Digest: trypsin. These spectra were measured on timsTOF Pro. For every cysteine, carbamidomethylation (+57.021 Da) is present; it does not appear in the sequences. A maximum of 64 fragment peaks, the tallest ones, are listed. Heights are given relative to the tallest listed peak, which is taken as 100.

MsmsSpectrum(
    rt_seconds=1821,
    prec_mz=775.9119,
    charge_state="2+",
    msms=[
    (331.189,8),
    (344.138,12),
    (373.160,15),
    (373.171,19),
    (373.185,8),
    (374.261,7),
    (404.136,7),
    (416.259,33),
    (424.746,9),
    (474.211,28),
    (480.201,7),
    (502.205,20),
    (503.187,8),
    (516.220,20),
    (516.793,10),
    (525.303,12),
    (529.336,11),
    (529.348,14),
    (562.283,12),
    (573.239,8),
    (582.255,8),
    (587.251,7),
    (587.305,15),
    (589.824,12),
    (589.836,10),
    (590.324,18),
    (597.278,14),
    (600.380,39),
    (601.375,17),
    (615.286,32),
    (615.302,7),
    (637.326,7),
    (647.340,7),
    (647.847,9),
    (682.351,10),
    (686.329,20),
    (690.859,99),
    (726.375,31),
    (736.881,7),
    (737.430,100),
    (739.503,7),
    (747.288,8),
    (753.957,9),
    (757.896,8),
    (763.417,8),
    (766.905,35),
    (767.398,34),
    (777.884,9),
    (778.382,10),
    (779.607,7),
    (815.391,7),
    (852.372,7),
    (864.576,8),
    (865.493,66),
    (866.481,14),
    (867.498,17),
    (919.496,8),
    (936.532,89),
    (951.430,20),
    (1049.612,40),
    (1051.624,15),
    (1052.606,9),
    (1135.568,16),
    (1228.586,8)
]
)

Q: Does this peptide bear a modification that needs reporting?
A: No, there is none to report.

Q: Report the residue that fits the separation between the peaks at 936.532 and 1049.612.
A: The residue mass of leucine or isoleucine (L/I) is 113.084, which matches the gap of 113.080.

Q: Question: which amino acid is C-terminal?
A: Arginine, symbol R.

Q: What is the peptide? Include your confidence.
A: VASDEIAQHALQLR
Conf.: 99%

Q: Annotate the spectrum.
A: 373.17: b4; 416.26: y3; 424.75: y7-NH3^2+; 502.21: b5; 516.79: y9-NH3^2+; 525.30: y9^2+; 529.35: y4; 589.84: y10^2+; 597.28: b6-H2O; 600.38: y5; 615.30: b6; 647.34: y11^2+; 647.85: y11^2+ M+1; 682.35: y12-NH3^2+; 686.33: b7; 690.86: y12^2+; 726.38: y13^2+; 737.43: y6; 766.91: prec-H2O^2+; 767.40: prec-NH3^2+; 865.49: y7; 919.50: y8-NH3; 936.53: y8; 951.43: b9; 1049.61: y9; 1135.57: b11

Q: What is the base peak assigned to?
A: You are looking at y6 at m/z 737.430, which corresponds to the last 6 residues (HALQLR), charge 1+.

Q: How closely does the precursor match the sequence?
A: The calculated m/z equals 775.9179; accordingly, the error equals -7.7 ppm.